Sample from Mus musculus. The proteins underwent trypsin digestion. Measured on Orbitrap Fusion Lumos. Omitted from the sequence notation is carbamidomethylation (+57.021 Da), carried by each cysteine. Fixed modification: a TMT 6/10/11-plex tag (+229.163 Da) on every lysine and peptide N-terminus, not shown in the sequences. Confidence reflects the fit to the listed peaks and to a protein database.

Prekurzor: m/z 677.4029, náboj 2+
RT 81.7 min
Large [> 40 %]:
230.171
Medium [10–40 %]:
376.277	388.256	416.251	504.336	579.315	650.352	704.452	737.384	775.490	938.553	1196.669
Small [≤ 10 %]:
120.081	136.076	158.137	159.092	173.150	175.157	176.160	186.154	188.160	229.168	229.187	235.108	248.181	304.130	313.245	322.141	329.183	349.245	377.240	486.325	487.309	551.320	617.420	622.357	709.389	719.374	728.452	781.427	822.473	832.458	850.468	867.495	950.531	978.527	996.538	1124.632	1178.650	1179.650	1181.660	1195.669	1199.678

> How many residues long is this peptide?
The peptide is 7 residues long.

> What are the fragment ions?
376.277  y1 +K
504.336  y2 +Q
617.420  y3 +L
704.452  y4 +S
775.490  y5 +A
938.553  y6 +Y
416.251  b1 +W
579.315  b2 +Y
650.352  b3 +A
737.384  b4 +S
850.468  b5 +L
978.527  b6 +Q
486.325  y2-H2O
487.309  y2-NH3
719.374  b4-H2O
832.458  b5-H2O
388.256  a1
551.320  a2
622.357  a3
709.389  a4
822.473  a5
950.531  a6
235.108  internal-YA
304.130  internal-YAS-H2O
322.141  internal-YAS
329.183  internal-SLQ
136.076  immonium Y
159.092  immonium W
230.171  cleaved tag

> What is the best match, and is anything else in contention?
  WYASLQK: 0.99

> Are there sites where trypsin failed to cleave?
No missed cleavages.

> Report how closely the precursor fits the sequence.
Theoretical m/z 677.4002; mass error +4.0 ppm.